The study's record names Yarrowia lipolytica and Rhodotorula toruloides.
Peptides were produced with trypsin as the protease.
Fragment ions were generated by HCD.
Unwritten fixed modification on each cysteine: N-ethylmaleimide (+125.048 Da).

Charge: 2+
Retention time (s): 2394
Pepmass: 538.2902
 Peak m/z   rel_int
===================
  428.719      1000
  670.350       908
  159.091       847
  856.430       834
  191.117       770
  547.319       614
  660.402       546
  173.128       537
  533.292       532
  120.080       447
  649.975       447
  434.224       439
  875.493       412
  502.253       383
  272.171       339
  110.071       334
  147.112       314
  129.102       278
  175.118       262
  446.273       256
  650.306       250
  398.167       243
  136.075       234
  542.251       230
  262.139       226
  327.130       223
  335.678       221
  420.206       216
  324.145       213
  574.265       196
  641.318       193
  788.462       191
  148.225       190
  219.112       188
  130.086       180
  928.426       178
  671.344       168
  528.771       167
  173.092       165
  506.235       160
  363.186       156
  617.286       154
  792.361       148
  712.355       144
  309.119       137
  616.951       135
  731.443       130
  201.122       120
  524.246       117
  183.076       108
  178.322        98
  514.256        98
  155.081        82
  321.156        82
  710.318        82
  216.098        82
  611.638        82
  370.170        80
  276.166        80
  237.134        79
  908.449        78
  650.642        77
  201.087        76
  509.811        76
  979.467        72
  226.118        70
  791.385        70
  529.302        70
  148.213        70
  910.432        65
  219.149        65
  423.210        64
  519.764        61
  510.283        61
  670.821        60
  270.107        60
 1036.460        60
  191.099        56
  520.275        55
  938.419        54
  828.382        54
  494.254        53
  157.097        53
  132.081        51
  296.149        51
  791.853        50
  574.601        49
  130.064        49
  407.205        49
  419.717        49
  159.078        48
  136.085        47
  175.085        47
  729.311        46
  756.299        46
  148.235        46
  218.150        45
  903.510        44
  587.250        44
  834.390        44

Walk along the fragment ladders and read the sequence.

In neutral form, the 2+ precursor at m/z 538.2902 has a mass of 1074.566 Da.

The y series goes from the C-terminus, and its starting value is water plus a proton (19.018):
y1 175.118: +156.100 = R
y2 276.166: +101.048 = T
y4 446.273: +170.107 = a gap that could be A + V, or G + L/I
y5 547.319: +101.046 = T
y6 660.402: +113.083 = L/I
y7 731.443: +71.041 = A
y8 788.462: +57.019 = G
y9 875.493: +87.031 = S
From the final y ion to the full peptide (MH+): 200.08 = a gap that could be A + E

Partial sequence: {200.08}SGALT{170.107}TR. Read L as L or I.

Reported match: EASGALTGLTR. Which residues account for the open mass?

The gap of 200.08 is EA, calculated 200.080.
The gap of 170.107 is GL, calculated 170.106.
Peptide mass: 1074.567 Da (calculated).

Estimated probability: 99%
Matched peaks:
m/z 547.319: y5
m/z 660.402: y6
m/z 875.493: y9
m/z 175.118: y1
m/z 446.273: y4
m/z 398.167: b5-H2O
m/z 327.130: b4-H2O
m/z 788.462: y8
m/z 173.092: a2
m/z 731.443: y7
m/z 183.076: b2-H2O
m/z 276.166: y2
m/z 201.087: b2
m/z 270.107: b3-H2O